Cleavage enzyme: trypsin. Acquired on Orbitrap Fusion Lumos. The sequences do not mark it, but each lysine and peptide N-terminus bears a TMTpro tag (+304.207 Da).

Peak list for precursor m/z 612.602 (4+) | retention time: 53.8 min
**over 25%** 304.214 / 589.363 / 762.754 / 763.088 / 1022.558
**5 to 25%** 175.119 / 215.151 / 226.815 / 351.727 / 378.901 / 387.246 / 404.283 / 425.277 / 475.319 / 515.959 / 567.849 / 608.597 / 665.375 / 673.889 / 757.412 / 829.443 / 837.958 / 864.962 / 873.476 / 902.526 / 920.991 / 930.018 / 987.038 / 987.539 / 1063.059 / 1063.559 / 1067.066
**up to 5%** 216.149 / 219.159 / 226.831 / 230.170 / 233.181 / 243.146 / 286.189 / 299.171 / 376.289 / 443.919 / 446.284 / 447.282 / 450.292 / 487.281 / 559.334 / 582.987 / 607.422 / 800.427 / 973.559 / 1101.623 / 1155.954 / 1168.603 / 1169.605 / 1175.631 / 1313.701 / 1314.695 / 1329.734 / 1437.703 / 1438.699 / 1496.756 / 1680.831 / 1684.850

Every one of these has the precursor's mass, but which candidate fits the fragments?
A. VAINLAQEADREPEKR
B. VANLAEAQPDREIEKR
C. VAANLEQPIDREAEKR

Answer: B
How many b and y ions match? 10 for A, 21 for B and 11 for C.

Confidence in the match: 0.99
Peaks accounted for: 175.12 y1, 299.17 int. ANL, 304.21 y2++, 376.29 a1, 378.90 y6+++, 404.28 b1, 425.28 y4++, 475.32 b2, 515.96 y10+++, 559.33 y6-NH3++, 567.85 y6++, 589.36 b3, 607.42 y2, 665.38 y8-NH3++, 673.89 y8++, 829.44 y11-NH3++, 837.96 y11++, 864.96 y12-NH3++, 873.48 y12++, 902.53 b6, 920.99 b14++, 930.02 y13++, 973.56 b7, 987.04 y14++, 987.54 y14++ isotope, 1022.56 y15++, 1101.62 b8, 1313.70 b10, 1314.70 b10 isotope, 1329.73 y8-NH3